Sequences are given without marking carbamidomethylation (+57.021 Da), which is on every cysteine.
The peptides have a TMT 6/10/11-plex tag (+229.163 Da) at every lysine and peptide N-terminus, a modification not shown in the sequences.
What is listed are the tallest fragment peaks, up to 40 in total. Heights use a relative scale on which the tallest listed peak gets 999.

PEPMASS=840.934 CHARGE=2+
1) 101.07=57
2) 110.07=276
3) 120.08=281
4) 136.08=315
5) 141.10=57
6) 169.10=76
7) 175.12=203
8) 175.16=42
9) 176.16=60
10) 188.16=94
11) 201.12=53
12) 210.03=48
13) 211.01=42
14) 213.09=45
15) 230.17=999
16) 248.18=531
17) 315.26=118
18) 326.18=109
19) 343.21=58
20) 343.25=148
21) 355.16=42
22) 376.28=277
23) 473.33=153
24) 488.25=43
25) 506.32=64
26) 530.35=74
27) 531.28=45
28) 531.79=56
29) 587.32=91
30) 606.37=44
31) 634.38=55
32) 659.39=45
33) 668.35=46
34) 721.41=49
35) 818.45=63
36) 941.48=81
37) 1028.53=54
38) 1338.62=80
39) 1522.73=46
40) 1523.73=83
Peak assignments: 230.17 is tag ion | 136.08 is immonium Y | 120.08 is immonium F | 175.12 is y(1) | 343.25 is b(1) | 315.26 is a(1) | 326.18 is y(3)-NH3 | 1338.62 is y(11) | 506.32 is b(2) | 343.21 is y(3) | 101.07 is immonium Q | 634.38 is b(3) | 1028.53 is b(7) | 721.41 is b(4)
Plausible peptides:
1. LYQSYSGYFPAR - confident
Modified residues: only the fixed ones | Formula: C77[13C]4H114N17[15N]O21 | Intensity explained: 51%

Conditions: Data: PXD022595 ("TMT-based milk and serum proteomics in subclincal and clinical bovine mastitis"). Biological source: Bos taurus. Sample conditions: material: serum. The digestion used trypsin. The spectra were recorded on Q Exactive.